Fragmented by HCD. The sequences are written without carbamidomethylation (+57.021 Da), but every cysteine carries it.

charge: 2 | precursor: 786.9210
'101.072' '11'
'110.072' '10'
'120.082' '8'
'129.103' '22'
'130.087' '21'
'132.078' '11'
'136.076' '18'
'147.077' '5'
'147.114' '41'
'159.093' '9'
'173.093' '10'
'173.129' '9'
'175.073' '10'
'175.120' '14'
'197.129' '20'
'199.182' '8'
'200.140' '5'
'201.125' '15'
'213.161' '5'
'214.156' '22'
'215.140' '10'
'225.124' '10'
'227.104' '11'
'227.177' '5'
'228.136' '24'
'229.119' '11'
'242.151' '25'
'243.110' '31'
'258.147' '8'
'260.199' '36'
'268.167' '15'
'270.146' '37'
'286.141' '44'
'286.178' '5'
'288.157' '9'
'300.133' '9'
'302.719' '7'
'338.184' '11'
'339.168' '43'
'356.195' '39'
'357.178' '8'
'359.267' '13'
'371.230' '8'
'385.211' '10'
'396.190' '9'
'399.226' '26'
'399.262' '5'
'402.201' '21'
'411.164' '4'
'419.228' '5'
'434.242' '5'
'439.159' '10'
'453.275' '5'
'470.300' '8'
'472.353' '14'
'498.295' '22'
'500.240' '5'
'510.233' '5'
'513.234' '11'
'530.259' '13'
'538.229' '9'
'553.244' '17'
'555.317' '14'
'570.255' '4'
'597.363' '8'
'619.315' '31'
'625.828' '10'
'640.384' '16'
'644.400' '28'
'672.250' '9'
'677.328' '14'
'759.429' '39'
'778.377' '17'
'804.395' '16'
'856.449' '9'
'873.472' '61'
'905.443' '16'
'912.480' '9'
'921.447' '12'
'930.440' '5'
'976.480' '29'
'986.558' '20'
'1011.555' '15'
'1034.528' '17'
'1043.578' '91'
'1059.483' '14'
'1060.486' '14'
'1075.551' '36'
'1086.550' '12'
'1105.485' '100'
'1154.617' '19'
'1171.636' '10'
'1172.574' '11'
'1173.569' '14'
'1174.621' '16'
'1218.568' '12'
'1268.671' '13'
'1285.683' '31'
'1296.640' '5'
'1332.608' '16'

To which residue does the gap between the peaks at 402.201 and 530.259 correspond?
For a gap of 128.058, the match is glutamine (Q), with residue mass 128.059.

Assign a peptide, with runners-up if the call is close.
{"SSINQGLNN(deam)GDLVLK": 0.99}

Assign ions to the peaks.
immonium Q (101.072), y1-H2O (129.103), y1-NH3 (130.087), a2 (147.077), y1 (147.114), b2 (175.073), y2 (260.199), b3-H2O (270.146), GDL internal (286.141), b3 (288.157), NQG internal (300.133), y3 (359.267), GDLV internal (385.211), b4 (402.201), y4 (472.353), b5-NH3 (513.234), b5 (530.259), b6-NH3 (570.255), y6 (644.400), y7 (759.429), y8-NH3 (856.449), y8 (873.472), y9 (986.558), y10 (1043.578), y11-NH3 (1154.617), y11 (1171.636), y12 (1285.683)
Looks chimeric with: QLNLPENTDDWTK, 2+, precursor 787.38. Ions: b2 (242.151), b3 (356.195), y3 (434.242), y9 (1105.485), y10 (1218.568), y11 (1332.608)